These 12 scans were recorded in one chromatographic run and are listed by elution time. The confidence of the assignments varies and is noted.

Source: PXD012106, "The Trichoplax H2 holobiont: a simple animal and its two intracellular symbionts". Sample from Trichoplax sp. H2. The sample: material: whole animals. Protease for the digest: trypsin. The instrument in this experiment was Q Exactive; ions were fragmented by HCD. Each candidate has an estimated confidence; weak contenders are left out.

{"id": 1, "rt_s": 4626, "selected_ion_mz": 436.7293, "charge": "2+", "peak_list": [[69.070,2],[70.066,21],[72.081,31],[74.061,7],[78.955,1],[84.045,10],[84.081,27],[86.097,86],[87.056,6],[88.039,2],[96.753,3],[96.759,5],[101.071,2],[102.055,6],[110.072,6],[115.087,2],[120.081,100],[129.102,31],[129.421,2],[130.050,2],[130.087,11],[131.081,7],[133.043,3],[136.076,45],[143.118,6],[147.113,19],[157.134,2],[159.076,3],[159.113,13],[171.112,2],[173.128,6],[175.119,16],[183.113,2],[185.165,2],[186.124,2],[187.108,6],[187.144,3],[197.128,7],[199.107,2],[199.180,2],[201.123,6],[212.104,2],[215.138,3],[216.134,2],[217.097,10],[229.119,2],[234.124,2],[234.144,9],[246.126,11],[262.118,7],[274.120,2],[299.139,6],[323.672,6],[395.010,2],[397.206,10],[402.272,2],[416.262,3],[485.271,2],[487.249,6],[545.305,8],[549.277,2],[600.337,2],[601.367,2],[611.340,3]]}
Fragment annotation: no assignments
Assignment: no reliable match

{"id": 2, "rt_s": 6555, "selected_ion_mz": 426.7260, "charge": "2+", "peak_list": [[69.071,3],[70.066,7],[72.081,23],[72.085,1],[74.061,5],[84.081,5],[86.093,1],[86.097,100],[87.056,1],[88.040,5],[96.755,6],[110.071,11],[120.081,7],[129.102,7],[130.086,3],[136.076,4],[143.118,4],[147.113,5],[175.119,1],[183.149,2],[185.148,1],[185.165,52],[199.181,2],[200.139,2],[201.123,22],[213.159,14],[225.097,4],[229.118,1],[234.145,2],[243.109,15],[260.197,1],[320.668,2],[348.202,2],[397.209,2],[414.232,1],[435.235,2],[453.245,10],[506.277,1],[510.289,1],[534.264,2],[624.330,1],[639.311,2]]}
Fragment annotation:
  84.081 immonium K-NH3
  86.097 immonium L/I
  87.056 immonium N
  88.040 a1
  129.102 y1-H2O
  130.086 y1-NH3
  136.076 immonium Y
  147.113 y1
  201.123 a2
  229.118 b2
  234.145 y2
  397.209 y3
  510.289 y4
  624.330 y5
Assignment: DLNLYSK 0.85
Mass error: -1.7 ppm

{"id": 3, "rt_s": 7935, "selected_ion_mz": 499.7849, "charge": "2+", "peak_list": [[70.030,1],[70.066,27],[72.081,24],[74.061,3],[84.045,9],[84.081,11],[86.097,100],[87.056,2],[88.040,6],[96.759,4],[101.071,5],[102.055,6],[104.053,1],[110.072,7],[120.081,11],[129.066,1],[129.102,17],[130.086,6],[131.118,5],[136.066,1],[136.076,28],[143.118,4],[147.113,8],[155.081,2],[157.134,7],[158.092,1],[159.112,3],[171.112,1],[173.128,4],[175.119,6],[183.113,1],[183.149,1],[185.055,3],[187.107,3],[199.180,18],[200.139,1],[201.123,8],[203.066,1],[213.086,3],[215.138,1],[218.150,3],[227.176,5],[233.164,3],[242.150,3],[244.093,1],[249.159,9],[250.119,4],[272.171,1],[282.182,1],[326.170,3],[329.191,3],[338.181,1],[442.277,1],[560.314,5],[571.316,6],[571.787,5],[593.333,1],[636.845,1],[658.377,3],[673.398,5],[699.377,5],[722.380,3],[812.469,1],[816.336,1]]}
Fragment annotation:
  70.066 immonium P
  84.045 immonium Q-NH3
  86.097 immonium L/I
  88.040 a1
  101.071 immonium Q
  158.092 y1-NH3
  175.119 y1
  213.086 b2
  326.170 b3
  442.277 y8++
  560.314 y5
  673.398 y6
Assignment: DPIIGQSIR 0.60

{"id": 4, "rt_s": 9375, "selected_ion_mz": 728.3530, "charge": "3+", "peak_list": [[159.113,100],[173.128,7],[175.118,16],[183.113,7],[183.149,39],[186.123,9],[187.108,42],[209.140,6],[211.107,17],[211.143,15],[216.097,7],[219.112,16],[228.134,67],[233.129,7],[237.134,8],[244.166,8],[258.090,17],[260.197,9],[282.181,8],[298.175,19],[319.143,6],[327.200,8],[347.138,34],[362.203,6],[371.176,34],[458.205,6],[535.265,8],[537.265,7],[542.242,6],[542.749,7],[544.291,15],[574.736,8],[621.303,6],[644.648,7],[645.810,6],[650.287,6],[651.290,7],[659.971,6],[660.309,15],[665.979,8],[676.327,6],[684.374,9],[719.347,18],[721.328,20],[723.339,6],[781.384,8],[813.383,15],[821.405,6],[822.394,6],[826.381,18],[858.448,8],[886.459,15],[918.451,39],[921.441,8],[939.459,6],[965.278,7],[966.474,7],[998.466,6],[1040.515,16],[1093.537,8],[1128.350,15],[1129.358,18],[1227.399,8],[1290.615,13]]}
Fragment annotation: no assignments
Assignment: not identified

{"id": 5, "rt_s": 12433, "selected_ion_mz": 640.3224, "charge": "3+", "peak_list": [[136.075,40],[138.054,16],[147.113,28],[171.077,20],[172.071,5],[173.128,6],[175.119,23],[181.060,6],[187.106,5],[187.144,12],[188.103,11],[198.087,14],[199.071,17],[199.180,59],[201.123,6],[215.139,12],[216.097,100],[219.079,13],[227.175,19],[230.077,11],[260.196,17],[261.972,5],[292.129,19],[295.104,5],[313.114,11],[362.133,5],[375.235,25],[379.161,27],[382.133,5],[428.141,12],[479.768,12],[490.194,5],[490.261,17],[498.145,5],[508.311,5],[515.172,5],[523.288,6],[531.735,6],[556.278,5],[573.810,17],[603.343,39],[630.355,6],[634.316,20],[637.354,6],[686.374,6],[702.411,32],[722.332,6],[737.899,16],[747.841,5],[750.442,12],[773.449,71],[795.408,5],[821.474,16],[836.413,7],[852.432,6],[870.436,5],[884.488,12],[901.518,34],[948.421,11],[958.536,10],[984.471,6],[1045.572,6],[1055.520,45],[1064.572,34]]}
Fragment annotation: no assignments
Assignment: unknown
Some peaks fit a peptide that may have been co-isolated: TNYQAVLDSIR, charge 2, m/z 640.33; its peaks: y1 175.119, b2 216.097, y3 375.235, b3 379.161, y4 490.261, y5 603.343, y6 702.411, y7 773.449, y9 1064.572

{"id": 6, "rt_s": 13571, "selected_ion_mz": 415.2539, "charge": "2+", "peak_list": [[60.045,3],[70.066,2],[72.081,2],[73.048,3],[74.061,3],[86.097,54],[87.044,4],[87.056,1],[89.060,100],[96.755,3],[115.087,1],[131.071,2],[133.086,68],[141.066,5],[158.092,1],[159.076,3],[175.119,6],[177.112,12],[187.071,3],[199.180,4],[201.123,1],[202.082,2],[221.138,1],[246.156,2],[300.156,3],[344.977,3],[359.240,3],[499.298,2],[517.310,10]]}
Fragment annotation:
  60.045 a1
  86.097 immonium L/I
  87.056 immonium N
  158.092 y1-NH3
  175.119 y1
  202.082 b2
  246.156 y2
  359.240 y3
Assignment: SNRLIAR 0.35

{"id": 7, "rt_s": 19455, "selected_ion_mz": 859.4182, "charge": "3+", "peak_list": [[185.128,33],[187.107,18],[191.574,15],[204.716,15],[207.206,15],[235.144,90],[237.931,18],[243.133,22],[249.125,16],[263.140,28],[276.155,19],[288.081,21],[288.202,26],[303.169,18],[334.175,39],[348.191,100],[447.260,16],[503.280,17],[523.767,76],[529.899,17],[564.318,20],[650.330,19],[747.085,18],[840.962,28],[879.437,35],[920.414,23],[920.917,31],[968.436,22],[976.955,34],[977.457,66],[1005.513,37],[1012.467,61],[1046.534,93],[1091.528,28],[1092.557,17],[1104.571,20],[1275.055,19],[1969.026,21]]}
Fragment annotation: no assignments
Assignment: unknown

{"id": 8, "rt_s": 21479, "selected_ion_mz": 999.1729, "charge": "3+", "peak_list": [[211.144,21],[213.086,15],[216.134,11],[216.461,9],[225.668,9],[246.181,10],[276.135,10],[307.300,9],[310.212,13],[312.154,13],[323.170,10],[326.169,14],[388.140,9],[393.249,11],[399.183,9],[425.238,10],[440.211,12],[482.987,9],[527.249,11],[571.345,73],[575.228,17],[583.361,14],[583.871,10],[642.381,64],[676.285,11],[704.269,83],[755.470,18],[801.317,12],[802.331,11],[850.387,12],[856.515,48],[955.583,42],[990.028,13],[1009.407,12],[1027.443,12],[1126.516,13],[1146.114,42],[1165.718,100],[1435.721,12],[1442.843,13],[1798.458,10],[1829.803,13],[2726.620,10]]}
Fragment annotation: no assignments
Assignment: no peptide assigned

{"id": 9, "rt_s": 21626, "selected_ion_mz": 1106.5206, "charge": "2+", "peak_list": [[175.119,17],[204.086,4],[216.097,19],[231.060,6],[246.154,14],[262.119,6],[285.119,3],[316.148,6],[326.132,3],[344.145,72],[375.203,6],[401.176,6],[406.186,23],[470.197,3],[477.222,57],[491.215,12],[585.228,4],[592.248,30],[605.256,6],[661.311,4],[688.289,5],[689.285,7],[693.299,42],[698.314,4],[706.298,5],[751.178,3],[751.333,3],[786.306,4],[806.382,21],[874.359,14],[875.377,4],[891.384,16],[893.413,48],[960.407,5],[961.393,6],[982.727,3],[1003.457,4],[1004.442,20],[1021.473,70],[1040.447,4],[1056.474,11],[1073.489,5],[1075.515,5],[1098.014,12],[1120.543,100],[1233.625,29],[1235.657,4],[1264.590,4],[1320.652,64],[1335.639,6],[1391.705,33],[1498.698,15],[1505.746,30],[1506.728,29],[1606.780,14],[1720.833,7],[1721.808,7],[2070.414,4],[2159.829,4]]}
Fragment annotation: no assignments
Assignment: unknown

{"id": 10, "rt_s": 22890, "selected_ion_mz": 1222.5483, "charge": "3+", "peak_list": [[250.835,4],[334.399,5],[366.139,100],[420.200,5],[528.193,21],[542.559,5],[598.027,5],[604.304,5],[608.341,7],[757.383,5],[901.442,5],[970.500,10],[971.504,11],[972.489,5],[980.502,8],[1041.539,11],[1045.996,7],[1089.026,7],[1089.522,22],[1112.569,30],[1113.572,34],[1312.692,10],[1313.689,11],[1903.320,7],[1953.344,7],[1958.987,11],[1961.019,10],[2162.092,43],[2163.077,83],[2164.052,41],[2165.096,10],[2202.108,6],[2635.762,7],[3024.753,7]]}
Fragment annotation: no assignments
Assignment: no reliable match

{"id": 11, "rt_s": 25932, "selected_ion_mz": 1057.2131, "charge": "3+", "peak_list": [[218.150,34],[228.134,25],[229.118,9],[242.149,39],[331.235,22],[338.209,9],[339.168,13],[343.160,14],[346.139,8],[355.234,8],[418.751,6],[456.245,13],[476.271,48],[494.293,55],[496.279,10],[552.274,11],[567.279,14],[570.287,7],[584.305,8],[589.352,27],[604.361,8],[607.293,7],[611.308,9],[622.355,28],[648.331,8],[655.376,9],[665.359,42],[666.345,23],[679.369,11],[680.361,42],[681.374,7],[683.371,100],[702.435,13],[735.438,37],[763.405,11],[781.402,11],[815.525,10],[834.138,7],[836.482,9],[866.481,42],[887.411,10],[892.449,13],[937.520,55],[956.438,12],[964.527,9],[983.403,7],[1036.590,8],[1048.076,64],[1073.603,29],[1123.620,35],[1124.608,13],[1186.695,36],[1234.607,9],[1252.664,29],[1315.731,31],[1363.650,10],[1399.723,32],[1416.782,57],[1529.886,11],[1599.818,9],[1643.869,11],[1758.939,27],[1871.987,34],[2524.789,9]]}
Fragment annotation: no assignments
Assignment: unassigned
Some peaks fit a peptide that may have been co-isolated: QILDNLTEIEELLLSLEK, charge 2, m/z 1057.09; its peaks: b2 242.149, b3 355.234, y4 476.271, b5 584.305, y5 589.352, y6 702.435, y7 815.525, y9 1073.603, y10 1186.695, y11 1315.731, y12 1416.782, y15 1758.939

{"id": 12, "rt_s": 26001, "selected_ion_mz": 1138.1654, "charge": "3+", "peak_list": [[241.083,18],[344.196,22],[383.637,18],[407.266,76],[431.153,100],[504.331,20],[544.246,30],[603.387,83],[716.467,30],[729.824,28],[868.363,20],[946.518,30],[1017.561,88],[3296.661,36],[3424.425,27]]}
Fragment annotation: no assignments
Assignment: no reliable match